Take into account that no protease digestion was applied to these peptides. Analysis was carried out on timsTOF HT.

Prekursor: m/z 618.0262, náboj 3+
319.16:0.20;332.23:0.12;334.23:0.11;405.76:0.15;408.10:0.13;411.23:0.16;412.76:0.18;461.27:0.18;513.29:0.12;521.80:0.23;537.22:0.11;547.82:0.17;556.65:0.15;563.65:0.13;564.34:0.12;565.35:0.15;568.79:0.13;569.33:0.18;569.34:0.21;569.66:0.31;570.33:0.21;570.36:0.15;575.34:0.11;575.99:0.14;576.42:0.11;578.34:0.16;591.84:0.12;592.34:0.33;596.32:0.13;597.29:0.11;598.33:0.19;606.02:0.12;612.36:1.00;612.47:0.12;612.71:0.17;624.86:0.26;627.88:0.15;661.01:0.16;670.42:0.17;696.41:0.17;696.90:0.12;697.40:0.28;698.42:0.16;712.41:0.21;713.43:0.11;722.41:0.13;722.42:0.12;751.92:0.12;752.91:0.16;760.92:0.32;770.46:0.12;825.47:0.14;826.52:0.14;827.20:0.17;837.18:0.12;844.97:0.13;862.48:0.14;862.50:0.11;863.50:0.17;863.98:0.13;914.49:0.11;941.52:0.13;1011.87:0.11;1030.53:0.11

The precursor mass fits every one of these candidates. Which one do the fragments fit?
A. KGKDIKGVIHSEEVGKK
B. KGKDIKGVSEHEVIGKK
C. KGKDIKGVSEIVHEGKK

Which one? C, KGKDIKGVSEIVHEGKK.

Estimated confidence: 99%
Fragment ions:
332.23	y3
411.23	b4-H2O
461.27	y4
513.29	b10-NH3 2+
521.80	b10 2+
569.34	b11-H2O 2+
578.34	b11 2+
591.84	y11 2+
598.33	y5
612.36	precursor-NH3 3+
627.88	b12 2+
670.42	b6
696.41	b13 2+
697.40	y6
712.41	y13 2+
751.92	b14-H2O 2+
760.92	b14 2+
825.47	y15-NH3 2+
826.52	b8
844.97	b16-NH3 2+
862.48	y16 2+